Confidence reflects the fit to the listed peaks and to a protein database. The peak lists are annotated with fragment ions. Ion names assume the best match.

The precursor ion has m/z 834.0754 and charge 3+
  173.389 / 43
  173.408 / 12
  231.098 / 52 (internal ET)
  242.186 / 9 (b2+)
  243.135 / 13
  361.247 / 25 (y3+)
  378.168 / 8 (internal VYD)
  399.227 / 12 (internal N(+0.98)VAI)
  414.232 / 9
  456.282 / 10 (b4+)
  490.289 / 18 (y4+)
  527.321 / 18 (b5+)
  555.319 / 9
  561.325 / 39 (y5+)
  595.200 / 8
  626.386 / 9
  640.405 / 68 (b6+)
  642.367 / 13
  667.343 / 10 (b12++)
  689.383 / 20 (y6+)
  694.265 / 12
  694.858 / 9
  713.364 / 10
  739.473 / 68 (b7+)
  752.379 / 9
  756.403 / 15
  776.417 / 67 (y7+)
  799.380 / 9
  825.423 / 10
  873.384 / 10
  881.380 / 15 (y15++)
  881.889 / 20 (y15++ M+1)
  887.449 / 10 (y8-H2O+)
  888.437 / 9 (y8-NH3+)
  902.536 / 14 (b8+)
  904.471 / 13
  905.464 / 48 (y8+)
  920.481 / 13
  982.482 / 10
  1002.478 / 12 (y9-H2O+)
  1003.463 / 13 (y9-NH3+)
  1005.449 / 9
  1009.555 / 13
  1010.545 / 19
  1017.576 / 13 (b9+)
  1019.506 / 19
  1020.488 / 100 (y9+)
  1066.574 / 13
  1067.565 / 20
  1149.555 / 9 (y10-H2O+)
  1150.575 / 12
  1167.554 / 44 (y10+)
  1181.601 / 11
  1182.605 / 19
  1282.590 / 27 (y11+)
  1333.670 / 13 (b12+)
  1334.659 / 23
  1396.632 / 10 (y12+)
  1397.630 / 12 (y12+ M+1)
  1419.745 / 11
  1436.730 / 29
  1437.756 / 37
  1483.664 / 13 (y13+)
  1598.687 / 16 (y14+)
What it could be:
1) IKN(+0.98)VAIVYDSNDFDQ(+0.98)SQAETLK | 95%
Modified residues: deamidation on N3 and deamidation on Q15
Calculated mass: 2499.2017 Da
Intensity explained: 64%
Cleavages seen: 17 of 21
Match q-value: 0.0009
Taxon: Ferrimicrobium acidiphilum

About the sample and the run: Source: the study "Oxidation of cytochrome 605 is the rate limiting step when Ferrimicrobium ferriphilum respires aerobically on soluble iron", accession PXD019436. Source organism: Ferrimicrobium acidiphilum DSM 19497. Conditions of this sample: run type: fraction series; strain: DSM 19497; material: cells; fraction: basic reverse phase fraction 06. Peptides were generated by digestion with trypsin. Fragment spectra were generated by HCD and measured on Orbitrap Fusion.